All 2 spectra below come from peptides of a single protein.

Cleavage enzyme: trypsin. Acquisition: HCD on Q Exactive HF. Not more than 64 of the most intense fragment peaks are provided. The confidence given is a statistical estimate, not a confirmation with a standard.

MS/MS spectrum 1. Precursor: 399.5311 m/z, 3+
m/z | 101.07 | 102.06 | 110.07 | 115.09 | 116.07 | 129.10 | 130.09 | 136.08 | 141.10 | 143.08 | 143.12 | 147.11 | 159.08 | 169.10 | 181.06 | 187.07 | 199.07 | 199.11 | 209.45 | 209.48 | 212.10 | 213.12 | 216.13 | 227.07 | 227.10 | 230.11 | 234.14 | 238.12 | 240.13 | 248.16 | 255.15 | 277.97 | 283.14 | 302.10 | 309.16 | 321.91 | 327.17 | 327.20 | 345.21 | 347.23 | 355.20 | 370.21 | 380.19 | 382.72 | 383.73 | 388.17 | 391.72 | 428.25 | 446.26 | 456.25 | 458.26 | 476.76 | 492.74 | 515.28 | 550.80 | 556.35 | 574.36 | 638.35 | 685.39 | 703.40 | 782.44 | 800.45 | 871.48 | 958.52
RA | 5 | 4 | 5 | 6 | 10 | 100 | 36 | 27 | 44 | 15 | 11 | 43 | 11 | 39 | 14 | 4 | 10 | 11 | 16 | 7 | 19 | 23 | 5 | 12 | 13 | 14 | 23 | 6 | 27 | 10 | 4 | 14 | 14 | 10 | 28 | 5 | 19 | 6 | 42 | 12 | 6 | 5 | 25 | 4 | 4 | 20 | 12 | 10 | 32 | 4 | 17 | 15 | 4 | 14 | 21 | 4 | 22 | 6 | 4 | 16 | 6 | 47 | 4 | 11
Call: EDGEKYQLSK [0.99]
What each peak is: 147.11 = y(1) +K | 234.14 = y(2) +S | 347.23 = y(3) +L | 638.35 = y(5) +YQ | 383.73 = y(6)²⁺ +K | 476.76 = y(8)²⁺ +GE | 302.10 = b(3) +EDG | 129.10 = y(1)-H2O | 130.09 = y(1)-NH3 | 216.13 = y(2)-H2O | 458.26 = y(4)-NH3 | 227.07 = b(2)-H2O | 102.06 = a(1) | 101.07 = Imm-Q | 136.08 = Imm-Y

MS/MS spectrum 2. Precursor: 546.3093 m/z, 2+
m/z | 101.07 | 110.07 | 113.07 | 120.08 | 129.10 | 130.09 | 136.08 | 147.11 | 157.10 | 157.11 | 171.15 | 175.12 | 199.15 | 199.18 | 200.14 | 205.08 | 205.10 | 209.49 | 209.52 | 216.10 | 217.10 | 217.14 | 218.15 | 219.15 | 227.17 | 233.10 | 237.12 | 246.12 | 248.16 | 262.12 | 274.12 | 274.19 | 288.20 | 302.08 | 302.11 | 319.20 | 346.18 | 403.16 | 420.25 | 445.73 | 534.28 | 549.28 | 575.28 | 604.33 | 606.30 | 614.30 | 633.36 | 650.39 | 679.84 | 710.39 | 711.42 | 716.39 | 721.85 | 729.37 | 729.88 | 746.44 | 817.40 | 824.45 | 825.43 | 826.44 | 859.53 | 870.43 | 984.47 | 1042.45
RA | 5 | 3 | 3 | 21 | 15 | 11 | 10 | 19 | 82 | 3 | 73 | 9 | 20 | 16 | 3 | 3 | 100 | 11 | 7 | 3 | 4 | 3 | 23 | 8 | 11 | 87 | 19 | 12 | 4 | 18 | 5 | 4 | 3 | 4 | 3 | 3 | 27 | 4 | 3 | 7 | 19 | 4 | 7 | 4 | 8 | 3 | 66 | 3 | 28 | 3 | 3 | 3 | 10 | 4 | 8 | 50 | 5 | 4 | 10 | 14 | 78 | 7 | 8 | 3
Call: TMLIVNTATK [0.99]
What each peak is: 147.11 = y(1) +K | 248.16 = y(2) +T | 319.20 = y(3) +A | 420.25 = y(4) +T | 534.28 = y(5) +N | 633.36 = y(6) +V | 746.44 = y(7) +I | 859.53 = y(8) +L | 233.10 = b(2) +TM | 346.18 = b(3) +L | 129.10 = y(1)-H2O | 130.09 = y(1)-NH3 | 205.10 = a(2) | 199.18 = int(LI-CO) | 216.10 = int(NT) | 227.17 = int(LI)

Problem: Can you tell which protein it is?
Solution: Glutathione peroxidase (BSQ49_01250, A0A3S6QLZ5, Liquorilactobacillus hordei).

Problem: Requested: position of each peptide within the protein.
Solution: EDGEKYQLSK (12-21), TMLIVNTATK (26-35).

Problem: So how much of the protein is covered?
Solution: 12% coverage, from 20 of 161 residues.